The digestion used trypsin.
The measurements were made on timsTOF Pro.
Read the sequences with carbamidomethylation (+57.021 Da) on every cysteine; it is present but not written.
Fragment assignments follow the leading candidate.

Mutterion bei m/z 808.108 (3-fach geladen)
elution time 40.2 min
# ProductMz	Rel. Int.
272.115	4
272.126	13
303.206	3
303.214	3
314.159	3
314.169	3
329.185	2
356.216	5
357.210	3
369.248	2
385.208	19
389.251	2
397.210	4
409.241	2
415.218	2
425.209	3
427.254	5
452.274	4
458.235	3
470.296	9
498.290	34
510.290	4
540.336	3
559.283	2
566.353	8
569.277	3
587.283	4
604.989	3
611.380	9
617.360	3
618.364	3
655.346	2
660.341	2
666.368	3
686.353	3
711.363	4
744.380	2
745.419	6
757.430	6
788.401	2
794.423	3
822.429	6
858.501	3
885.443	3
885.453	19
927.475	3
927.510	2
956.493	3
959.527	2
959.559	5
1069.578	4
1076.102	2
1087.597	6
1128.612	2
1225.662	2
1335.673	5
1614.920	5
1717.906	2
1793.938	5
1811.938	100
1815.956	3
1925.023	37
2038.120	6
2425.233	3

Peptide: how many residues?
It contains 25 residues.

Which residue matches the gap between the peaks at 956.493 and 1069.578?
Gap: 113.085 | Match: leucine or isoleucine (L/I) | Residue mass: 113.084

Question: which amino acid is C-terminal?
The residue is arginine (R).

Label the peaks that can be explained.
272.126 [b3], 303.214 [y2], 314.169 [AEL internal], 356.216 [ELL internal], 385.208 [b4], 427.254 [AELL internal], 470.296 [a5], 498.290 [b5], 587.283 [PAGPTY internal], 611.380 [b6], 660.341 [y6], 686.353 [y14-NH3 2+], 788.401 [y8], 822.429 [y17 2+], 885.453 [y9], 956.493 [y10], 1069.578 [y11], 1076.102 [y22 2+], 1225.662 [y13], 1793.938 [y19-H2O], 1811.938 [y19], 1925.023 [y20], 2038.120 [y21]

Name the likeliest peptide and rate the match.
AAELLLPAGPTYVGLAPGAGGQDKR, very strong